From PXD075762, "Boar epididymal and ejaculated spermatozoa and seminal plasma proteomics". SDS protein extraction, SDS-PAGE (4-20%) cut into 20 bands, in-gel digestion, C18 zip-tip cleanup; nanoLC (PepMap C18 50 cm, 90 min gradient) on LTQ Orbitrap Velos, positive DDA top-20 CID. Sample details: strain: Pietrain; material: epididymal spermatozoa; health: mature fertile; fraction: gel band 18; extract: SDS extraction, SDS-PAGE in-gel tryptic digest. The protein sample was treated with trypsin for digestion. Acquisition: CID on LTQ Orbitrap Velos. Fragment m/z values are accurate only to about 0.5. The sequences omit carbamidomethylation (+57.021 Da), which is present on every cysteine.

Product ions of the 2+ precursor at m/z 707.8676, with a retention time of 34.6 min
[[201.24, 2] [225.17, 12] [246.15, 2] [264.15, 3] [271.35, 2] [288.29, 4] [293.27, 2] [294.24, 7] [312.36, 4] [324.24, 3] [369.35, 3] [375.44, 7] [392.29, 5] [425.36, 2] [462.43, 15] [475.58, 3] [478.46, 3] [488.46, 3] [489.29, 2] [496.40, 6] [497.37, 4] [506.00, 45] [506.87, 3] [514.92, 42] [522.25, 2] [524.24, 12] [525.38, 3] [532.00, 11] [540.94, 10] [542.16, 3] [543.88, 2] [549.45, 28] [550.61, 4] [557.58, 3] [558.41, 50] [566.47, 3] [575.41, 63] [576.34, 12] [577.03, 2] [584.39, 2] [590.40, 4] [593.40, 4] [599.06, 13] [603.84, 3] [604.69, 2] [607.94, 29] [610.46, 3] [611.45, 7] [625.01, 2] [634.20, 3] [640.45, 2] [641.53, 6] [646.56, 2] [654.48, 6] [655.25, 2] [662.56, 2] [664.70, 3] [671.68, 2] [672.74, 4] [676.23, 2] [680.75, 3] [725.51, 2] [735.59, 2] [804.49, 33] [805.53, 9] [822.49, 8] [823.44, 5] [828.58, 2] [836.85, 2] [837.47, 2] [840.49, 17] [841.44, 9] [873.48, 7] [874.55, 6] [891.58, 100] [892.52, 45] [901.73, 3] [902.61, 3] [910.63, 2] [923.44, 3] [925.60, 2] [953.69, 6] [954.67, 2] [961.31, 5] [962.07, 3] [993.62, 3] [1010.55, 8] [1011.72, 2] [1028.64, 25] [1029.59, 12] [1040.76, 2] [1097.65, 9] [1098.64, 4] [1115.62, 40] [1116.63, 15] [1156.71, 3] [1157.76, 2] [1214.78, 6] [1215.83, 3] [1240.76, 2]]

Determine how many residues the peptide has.
It has 13 residues.

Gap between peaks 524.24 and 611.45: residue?
Gap 87.21: serine (S), residue mass 87.03.

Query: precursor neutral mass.
Applying (m/z − 1.00728) × 2 yields 1413.721 Da.

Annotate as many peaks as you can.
{"288.29": "y2 +LR", "375.44": "y3 +S", "462.43": "y4 +S", "575.41": "y5 +L", "804.49": "y7 +ND", "891.58": "y8 +S", "1028.64": "y9 +H", "514.92": "y9 2+", "1115.62": "y10 +S", "1214.78": "y11 +V", "607.94": "y11 2+", "201.24": "b2 +SL", "524.24": "b5 +VSH", "611.45": "b6 +S", "725.51": "b7 +N", "840.49": "b8 +D", "953.69": "b9 +L", "1240.76": "b12 +SSL", "271.35": "y2-NH3", "873.48": "y8-H2O", "1010.55": "y9-H2O", "506.00": "y9-H2O 2+", "1097.65": "y10-H2O", "549.45": "y10-H2O 2+", "599.06": "y11-H2O 2+", "369.35": "b4-H2O", "593.40": "b6-H2O", "822.49": "b8-H2O", "496.40": "a5", "925.60": "a9", "558.41": "y10 2+ or y5-NH3", "525.38": "b5 13C", "576.34": "y5 13C", "805.53": "y7 13C", "841.44": "b8 13C", "892.52": "y8 13C", "954.67": "b9 13C", "1011.72": "y9-H2O 13C", "1029.59": "y9 13C", "1116.63": "y10 13C", "1215.83": "y11 13C"}

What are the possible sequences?
SLVSHSNDLSSLR - firm

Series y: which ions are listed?
y2, y3, y4, y5, y7, y8, y9, y10 and y11.

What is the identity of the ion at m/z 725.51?
m/z 725.51 is assigned as b7, that is, the first 7 residues (SLVSHSN), charge 1+.

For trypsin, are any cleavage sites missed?
No.